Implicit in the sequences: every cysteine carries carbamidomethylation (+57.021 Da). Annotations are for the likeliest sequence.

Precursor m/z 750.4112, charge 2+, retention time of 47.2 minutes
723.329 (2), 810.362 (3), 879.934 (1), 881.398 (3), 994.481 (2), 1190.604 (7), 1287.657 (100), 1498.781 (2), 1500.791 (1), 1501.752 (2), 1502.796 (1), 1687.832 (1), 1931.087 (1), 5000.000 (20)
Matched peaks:
1287.657  y13
1190.604  y12
810.362  y8
881.398  y9
994.481  y10
723.329  y7
Best match: LVPPVLASTASSSDR (90%)
Modified residues: none
Formula: C64H110N18O23
Calculated monoisotopic mass: 1498.7991 Da
Error: +5.8 ppm
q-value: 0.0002
Precursor neutral mass: 1498.808 Da

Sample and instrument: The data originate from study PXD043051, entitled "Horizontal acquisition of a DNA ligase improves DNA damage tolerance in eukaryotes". Species of origin: Adineta vaga. Sample details: material: whole animal soluble protein extract. Peptides were produced with trypsin as the protease. Data were collected on timsTOF Pro.